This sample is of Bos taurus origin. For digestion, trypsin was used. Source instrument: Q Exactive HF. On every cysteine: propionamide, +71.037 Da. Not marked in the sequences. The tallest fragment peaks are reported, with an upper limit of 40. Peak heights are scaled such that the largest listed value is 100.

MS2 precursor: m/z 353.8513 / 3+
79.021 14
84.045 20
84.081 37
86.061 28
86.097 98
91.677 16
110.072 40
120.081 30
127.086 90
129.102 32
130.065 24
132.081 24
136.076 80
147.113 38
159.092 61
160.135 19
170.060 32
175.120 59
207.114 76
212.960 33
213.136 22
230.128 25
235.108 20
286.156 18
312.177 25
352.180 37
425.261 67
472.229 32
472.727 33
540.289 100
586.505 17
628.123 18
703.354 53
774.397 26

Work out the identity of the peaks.
540.289 [y4], 86.097 [imm L/I], 136.076 [imm Y], 207.114 [internal AY-28], 425.261 [y3], 159.092 [imm W], 175.120 [y1], 703.354 [y5], 110.072 [imm H], 352.180 [y5^2+], 472.727 [y7-17^2+ isotope], 472.229 [y7-17^2+], 774.397 [y6], 312.177 [y2], 213.136 [y3^2+], 235.108 [internal AY], 286.156 [b2]

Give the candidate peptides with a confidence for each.
VWAYDIHR (confident)

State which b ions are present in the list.
b2.